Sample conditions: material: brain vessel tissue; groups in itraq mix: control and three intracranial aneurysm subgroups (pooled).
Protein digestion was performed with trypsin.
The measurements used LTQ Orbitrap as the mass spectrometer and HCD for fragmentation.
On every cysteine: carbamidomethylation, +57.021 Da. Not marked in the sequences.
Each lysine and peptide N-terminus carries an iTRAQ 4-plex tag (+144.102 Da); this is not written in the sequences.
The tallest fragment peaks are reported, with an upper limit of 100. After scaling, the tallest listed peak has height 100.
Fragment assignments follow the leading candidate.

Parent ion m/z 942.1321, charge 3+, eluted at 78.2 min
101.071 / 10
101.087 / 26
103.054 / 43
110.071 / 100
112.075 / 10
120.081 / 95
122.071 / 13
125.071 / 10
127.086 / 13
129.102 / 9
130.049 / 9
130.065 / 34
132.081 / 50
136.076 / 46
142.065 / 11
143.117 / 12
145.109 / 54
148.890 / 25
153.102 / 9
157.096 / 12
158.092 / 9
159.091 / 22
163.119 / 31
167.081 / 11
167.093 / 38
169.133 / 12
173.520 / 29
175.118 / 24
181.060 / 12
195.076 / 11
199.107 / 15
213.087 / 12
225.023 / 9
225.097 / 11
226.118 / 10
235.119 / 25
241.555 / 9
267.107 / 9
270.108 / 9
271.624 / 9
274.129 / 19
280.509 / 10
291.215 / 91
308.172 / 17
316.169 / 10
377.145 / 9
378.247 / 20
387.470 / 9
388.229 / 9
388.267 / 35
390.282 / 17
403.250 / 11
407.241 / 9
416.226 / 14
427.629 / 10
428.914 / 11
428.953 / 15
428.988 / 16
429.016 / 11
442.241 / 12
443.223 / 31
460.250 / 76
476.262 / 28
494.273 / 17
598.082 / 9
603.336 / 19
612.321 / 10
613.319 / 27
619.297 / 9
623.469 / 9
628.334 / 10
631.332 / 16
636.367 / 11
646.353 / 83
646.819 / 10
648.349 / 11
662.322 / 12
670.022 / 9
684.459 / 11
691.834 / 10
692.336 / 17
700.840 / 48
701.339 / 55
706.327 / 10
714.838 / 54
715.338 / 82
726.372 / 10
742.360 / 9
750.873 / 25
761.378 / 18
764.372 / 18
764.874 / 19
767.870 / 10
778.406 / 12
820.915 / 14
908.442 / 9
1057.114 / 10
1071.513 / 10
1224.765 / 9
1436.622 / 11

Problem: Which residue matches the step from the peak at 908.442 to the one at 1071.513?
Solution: Observed difference: 163.071. Matching residue: tyrosine (Y). Residue mass: 163.063.

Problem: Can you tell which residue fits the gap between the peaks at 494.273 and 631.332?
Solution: The spacing of 137.059 matches histidine (H), whose residue mass is 137.059.

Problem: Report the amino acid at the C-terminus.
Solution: Arginine [R].

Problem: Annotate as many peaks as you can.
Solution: 175.118 -> y1; 460.250 -> y4; 646.353 -> y6; 761.378 -> y7; 908.442 -> y8; 1071.513 -> y9; 308.172 -> b1; 407.241 -> b2; 494.273 -> b3; 631.332 -> b4; 316.169 -> b4^2; 778.406 -> b5; 714.838 -> b11^2; 764.372 -> b12^2; 820.915 -> b13^2; 158.092 -> y1-NH3; 442.241 -> y4-H2O; 443.223 -> y4-NH3; 628.334 -> y6-H2O; 476.262 -> b3-H2O; 613.319 -> b4-H2O; 603.336 -> a4; 110.071 -> immonium H; 120.081 -> immonium F; 136.076 -> immonium Y; 145.109 -> tag ion; 715.338 -> b11^2 isotope; 764.874 -> b12^2 isotope

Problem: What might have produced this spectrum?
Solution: YVSHFETEGPHVLLYFDSVPTSR - 0.99

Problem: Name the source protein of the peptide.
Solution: Complement C4-A (C4A, P0C0L4), residues 1511 to 1533 (other genes whose proteins hold it: 1).